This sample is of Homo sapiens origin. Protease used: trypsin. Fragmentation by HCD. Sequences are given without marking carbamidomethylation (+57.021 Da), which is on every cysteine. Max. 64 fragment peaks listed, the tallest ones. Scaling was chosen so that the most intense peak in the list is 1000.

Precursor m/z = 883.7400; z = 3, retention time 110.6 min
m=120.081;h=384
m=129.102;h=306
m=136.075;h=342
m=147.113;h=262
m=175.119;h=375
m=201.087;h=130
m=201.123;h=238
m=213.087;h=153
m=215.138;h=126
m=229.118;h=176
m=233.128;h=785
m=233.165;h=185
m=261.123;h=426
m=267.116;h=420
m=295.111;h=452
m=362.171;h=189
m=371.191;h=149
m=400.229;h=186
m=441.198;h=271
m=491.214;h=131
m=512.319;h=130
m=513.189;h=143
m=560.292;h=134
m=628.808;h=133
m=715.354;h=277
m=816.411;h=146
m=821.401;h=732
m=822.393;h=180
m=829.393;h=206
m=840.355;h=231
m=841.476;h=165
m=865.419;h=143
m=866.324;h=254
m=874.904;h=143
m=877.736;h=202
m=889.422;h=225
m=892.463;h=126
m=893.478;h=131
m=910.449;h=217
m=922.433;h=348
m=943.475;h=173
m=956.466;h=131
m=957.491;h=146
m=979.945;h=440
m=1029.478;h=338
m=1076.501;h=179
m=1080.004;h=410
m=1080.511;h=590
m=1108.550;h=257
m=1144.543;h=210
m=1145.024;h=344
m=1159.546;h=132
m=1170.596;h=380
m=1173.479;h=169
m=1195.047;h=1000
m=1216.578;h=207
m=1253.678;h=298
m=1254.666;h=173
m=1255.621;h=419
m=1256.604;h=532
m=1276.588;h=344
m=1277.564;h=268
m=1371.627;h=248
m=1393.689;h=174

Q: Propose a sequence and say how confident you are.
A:
* PYTETVDSDGRPDEVVAEEAWQR (99%)

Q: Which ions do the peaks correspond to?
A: 175.119 is y(1), 560.292 is y(4), 889.422 is y(7), 821.401 is y(14) 2+, 922.433 is y(16) 2+, 979.945 is y(17) 2+, 1029.478 is y(18) 2+, 1080.004 is y(19) 2+, 1195.047 is y(21) 2+, 1276.588 is y(22) 2+, 261.123 is b(2), 362.171 is b(3), 491.214 is b(4), 233.128 is a(2), 877.736 is precursor-H2O 3+, 441.198 is internal-PDEV, 136.075 is imm(Y), 1080.511 is y(19) 2+ M+1

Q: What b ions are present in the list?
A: b2, b3 and b4.

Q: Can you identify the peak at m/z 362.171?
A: The m/z 362.171 peak is b(3), meaning the first 3 residues (PYT), charge 1+.